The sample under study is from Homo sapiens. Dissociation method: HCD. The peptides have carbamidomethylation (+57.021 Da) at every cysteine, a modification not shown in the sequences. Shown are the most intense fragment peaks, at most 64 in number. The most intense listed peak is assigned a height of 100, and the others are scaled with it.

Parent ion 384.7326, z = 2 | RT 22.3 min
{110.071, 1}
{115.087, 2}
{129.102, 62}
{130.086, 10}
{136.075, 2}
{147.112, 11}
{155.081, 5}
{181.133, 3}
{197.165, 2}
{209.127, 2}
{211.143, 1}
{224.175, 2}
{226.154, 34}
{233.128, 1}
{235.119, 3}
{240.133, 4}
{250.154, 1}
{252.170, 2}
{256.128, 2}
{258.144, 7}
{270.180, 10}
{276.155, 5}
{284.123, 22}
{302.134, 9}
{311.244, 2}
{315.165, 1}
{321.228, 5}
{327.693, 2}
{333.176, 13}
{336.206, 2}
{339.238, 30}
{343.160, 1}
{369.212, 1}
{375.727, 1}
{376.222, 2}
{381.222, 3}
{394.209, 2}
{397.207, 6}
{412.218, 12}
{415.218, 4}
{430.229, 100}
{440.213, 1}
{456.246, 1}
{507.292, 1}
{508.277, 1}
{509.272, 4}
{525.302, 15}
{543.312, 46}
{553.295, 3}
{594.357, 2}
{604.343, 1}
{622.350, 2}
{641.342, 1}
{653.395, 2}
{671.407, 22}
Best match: PKIPGEK (high)
Molecular formula: C35H61N9O10; Monoisotopic mass: 767.4541 Da; Precursor mass error: -4.5 ppm; From protein: Bifunctional glutamate/proline--tRNA ligase (EPRS1, P07814); Organism: Homo sapiens; Residues whose order the peaks leave open: none
Fragment annotation:
129.102  y1-H2O
130.086  y1-NH3
147.112  y1
155.081  PG internal
209.127  b2-NH3
211.143  IP internal
226.154  b2
258.144  y2-H2O
276.155  y2
284.123  PGE internal
311.244  a3
315.165  y3-H2O
321.228  b3-H2O
327.693  y6-NH3 2+
333.176  y3
336.206  y6 2+
339.238  b3
375.727  parent-H2O 2+
376.222  parent-NH3 2+
397.207  IPGE internal
412.218  y4-H2O
430.229  y4
525.302  y5-H2O
543.312  y5
594.357  a6
604.343  b6-H2O
622.350  b6
653.395  y6-H2O
671.407  y6